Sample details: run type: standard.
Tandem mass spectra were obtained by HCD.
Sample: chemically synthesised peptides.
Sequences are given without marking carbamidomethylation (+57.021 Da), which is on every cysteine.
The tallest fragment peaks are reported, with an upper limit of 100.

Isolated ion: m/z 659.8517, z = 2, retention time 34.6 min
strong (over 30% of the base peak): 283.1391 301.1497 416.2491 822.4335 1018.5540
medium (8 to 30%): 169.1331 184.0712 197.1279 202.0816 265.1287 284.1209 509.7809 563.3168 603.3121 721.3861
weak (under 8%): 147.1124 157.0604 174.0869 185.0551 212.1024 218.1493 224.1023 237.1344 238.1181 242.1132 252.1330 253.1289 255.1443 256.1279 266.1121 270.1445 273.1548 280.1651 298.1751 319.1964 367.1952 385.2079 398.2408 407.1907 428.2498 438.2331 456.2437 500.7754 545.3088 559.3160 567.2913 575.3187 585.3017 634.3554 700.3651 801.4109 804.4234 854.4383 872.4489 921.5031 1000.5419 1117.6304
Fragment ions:
| m/z | ion |
|---|---|
| 147.1124 | y1 |
| 169.1331 | int. VP-28 |
| 174.0869 | a2 |
| 184.0712 | b2-18 |
| 185.0551 | b2-17 |
| 197.1279 | int. VP |
| 202.0816 | b2 |
| 218.1493 | y2 |
| 252.1330 | int. PTA-18 |
| 270.1445 | int. PTA |
| 273.1548 | a3 |
| 280.1651 | int. PVT-18 |
| 283.1391 | b3-18 |
| 284.1209 | b3-17 |
| 298.1751 | int. PVT |
| 301.1497 | b3 |
| 319.1964 | y3 |
| 385.2079 | int. PVTS |
| 398.2408 | y4-18 |
| 407.1907 | int. TSAF |
| 416.2491 | y4 |
| 456.2437 | int. PVTSA |
| 500.7754 | y10-18^2 |
| 509.7809 | y10^2 |
| 545.3088 | y5-18 |
| 559.3160 | y11^2 |
| 563.3168 | y5 |
| 603.3121 | int. PVTSAF |
| 634.3554 | y6 |
| 721.3861 | y7 |
| 804.4234 | y8-18 |
| 822.4335 | y8 |
| 921.5031 | y9 |
| 1000.5419 | y10-18 |
| 1018.5540 | y10 |
| 1117.6304 | y11 |
Suggested sequence: NSVPVTSAFPTAK
Match confidence: 0.99
Chemical formula: C59H95N15O19
Calculated monoisotopic mass: 1317.6929 Da
Precursor error: -3.0 ppm
Bonds covered: 11 of 12
Measured neutral mass: 1317.689 Da
Stretches of unproven order: N1-S2